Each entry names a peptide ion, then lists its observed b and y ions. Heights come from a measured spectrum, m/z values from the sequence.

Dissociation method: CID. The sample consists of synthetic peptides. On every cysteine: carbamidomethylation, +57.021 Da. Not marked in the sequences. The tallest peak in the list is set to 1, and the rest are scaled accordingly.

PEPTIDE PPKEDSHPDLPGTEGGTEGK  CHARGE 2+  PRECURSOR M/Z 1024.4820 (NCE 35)
434.225,0.020(y4+)  452.250,0.020(b4+)  491.246,0.080(y5+)  548.267,0.130(y6+)  558.770,0.020(b10++)  567.277,0.330(b5+)
580.775,0.030(y12++)  607.296,0.040(b11++)  629.302,0.020(y13++)  635.807,0.050(b12++)  654.309,0.030(b6+)  677.310,0.100(y7+)
686.331,0.030(b13++)  741.347,0.020(y15++)  750.852,0.050(b14++)  778.358,0.080(y8+)  779.363,0.020(b15++)  791.368,0.870(b7+)
798.860,0.030(y16++)  807.873,0.020(b16++)  835.379,0.050(y9+)  858.397,0.130(b17++)  888.421,0.050(b8+)  922.919,0.250(b18++)
927.429,0.340(y18++)  932.432,0.980(y10+)  951.429,0.190(b19++)  975.956,0.270(y19++)  1003.448,1.000(b9+)  1045.516,0.710(y11+)
1116.532,0.650(b10+)  1160.543,0.070(y12+)  1213.585,0.030(b11+)  1257.596,0.990(y13+)  1270.606,0.040(b12+)  1371.654,0.050(b13+)
1394.655,0.120(y14+)  1481.687,0.320(y15+)  1500.697,0.150(b14+)  1557.718,0.030(b15+)  1596.714,0.030(y16+)  1715.787,0.020(b17+)
1725.756,0.030(y17+)

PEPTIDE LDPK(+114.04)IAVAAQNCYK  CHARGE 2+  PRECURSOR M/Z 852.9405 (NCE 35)
568.309,0.020(b4+)  584.250,0.030(y4+)  681.393,0.060(b5+)  712.308,0.030(y5+)  738.885,1.000(y12++)  752.430,0.030(b6+)
783.345,0.070(y6+)  796.398,0.030(y13++)  922.536,0.040(b8+)  953.451,0.060(y8+)  993.573,0.020(b9+)  1024.488,0.130(y9+)
1121.631,0.010(b10+)  1137.572,0.050(y10+)

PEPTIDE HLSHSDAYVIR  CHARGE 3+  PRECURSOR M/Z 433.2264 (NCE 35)
175.119,0.130(y1+)  238.124,0.300(b4++)  251.150,0.190(b2+)  275.671,0.060(y4++)  281.640,0.350(b5++)  288.203,0.230(y2+)
311.190,0.020(y5++)  338.182,0.040(b3+)  339.154,1.000(b6++)  368.703,0.020(y6++)  374.672,0.680(b7++)  387.271,0.600(y3+)
412.219,0.100(y7++)  456.204,0.250(b8++)  475.241,0.220(b4+)  480.749,0.050(y8++)  505.738,0.150(b9++)  524.265,0.260(y9++)
550.335,0.670(y4+)  562.273,0.060(b5+)  580.807,0.230(y10++)  621.372,0.650(y5+)  677.300,0.020(b6+)  736.399,0.280(y6+)
748.337,0.090(b7+)  823.431,0.150(y7+)  911.401,0.020(b8+)  1010.469,0.010(b9+)

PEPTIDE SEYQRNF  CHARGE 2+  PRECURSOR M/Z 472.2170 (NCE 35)
166.086,0.060(y1+)  217.082,0.470(b2+)  280.129,0.040(y2+)  364.180,0.480(y5++)  380.145,0.160(b3+)  389.678,0.160(b6++)
428.701,0.030(y6++)  436.230,0.350(y3+)  508.204,0.060(b4+)  564.289,0.310(y4+)  664.305,0.090(b5+)  727.352,1.000(y5+)
778.348,0.140(b6+)

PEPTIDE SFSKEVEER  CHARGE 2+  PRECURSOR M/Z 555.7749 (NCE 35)
175.119,0.120(y1+)  235.108,0.170(b2+)  290.142,0.010(b5++)  304.162,0.810(y2+)  322.140,0.070(b3+)  331.161,0.010(y5++)
395.209,0.170(y6++)  404.198,0.010(b7++)  433.204,0.230(y3+)  438.725,1.000(y7++)  450.235,0.050(b4+)  468.719,0.050(b8++)
512.259,0.290(y8++)  532.273,0.490(y4+)  579.277,0.150(b5+)  661.315,0.990(y5+)  678.346,0.110(b6+)  789.410,0.330(y6+)
807.388,0.410(b7+)  876.442,0.530(y7+)  936.431,0.060(b8+)

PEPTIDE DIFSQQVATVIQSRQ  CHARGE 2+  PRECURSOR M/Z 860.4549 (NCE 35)
303.178,0.050(y2+)  376.187,0.020(b3+)  390.210,0.240(y3+)  463.219,0.020(b4+)  501.291,0.040(y9++)  518.268,0.560(y4+)
591.277,0.040(b5+)  629.349,0.010(y11++)  631.352,1.000(y5+)  672.865,0.080(y12++)  719.336,0.090(b6+)  730.421,0.270(y6+)
746.399,0.190(y13++)  787.420,0.200(b14++)  802.941,0.030(y14++)  818.404,0.340(b7+)  831.468,0.420(y7+)  889.441,0.180(b8+)
902.505,0.570(y8+)  990.489,0.140(b9+)  1001.574,0.220(y9+)  1089.557,0.260(b10+)  1129.632,0.140(y10+)  1202.642,0.340(b11+)
1257.691,0.030(y11+)  1330.700,0.080(b12+)  1344.723,0.050(y12+)  1417.732,0.070(b13+)  1573.833,0.060(b14+)